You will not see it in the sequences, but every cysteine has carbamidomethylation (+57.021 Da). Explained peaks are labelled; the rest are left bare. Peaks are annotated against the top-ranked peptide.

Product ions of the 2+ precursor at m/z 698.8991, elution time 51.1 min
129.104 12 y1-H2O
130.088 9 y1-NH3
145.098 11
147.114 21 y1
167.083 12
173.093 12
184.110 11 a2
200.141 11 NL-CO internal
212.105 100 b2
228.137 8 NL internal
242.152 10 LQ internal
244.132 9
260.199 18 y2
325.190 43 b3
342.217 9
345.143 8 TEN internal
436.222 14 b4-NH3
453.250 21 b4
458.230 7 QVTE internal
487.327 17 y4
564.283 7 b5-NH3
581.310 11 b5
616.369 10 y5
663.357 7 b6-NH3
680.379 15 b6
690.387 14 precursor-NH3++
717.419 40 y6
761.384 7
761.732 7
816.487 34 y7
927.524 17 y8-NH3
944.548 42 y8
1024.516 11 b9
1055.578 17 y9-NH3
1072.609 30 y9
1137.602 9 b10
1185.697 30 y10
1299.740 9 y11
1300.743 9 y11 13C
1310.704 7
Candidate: PNLQQVTENLIK
Match confidence: confident
Modified residues: none; Mass error: +8.2 ppm; Matched intensity: 89%; Bond coverage: 11 of 11; Source protein: BMP/retinoic acid-inducible neural-specific protein 2 (BRINP2, Q9C0B6); Location: 129-140; Protein's organism: Homo sapiens; Neutral mass: 1395.784 Da

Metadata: Taxon: Homo sapiens. Protease: trypsin. Fragmentation technique: HCD.